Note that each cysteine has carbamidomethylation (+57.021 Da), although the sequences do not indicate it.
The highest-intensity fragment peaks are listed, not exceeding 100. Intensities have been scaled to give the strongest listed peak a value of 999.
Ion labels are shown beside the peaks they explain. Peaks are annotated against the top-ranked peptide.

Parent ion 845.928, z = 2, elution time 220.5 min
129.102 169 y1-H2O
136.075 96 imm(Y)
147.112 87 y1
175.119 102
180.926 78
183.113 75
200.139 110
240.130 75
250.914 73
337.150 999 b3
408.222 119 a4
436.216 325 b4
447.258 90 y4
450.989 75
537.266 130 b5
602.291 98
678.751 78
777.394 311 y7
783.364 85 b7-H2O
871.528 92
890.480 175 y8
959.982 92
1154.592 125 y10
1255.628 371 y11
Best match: (-17.03)-QPQVTTYIGCIGKDK
Confidence: near certain
Elemental formula: C74H119N19O24S | Theoretical neutral mass: 1689.8396 Da | Bond coverage: 7 of 14 | Source protein: Adenosine kinase (TRIADDRAFT_50549, B3S1W1) | Residues whose order the peaks leave open: Q1-Q3, T6-Y7, G9-I11, G12-D14

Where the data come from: Derived from Trichoplax sp. H2. Sample conditions: material: whole animals. The protein sample was treated with trypsin for digestion. Tandem mass spectra were obtained on Q Exactive by means of HCD fragmentation.